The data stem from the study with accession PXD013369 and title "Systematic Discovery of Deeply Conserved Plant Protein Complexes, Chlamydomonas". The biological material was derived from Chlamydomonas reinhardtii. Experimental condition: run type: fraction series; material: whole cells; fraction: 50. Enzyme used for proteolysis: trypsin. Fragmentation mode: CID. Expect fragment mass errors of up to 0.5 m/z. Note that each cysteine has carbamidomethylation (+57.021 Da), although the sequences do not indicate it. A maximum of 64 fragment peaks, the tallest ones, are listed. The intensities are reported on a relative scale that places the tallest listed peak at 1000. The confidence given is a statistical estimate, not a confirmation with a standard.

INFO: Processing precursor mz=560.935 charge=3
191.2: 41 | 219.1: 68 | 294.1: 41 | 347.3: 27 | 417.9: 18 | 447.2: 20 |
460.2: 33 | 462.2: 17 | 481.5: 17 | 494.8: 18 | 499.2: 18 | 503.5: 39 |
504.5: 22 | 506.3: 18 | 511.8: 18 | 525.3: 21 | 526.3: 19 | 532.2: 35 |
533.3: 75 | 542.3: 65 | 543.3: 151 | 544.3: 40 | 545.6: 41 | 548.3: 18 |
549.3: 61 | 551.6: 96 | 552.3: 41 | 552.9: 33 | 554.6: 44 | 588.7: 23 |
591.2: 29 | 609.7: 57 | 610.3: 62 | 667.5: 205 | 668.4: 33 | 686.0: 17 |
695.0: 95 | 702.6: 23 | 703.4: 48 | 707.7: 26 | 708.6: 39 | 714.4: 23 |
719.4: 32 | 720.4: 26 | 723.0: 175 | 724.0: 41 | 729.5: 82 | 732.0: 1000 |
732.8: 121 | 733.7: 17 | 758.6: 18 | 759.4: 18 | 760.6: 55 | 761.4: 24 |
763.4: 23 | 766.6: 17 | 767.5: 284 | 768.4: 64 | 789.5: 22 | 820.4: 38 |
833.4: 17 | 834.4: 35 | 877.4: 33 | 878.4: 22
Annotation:
y4	460.2
y5 +M	591.2
y6 +Q	719.4
y11(2+)	667.5
y12(2+) +E	732.0
y13(2+) +A	767.5
b2 +FA	219.1
y12-H2O(2+)	723.0
b12-H2O(2+)	695.0
a2	191.2
Leading candidate: FAEDEKLEQMNAQK, confident, 99%
Bond coverage: 6 of 13 | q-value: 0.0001 | Species: Chlamydomonas reinhardtii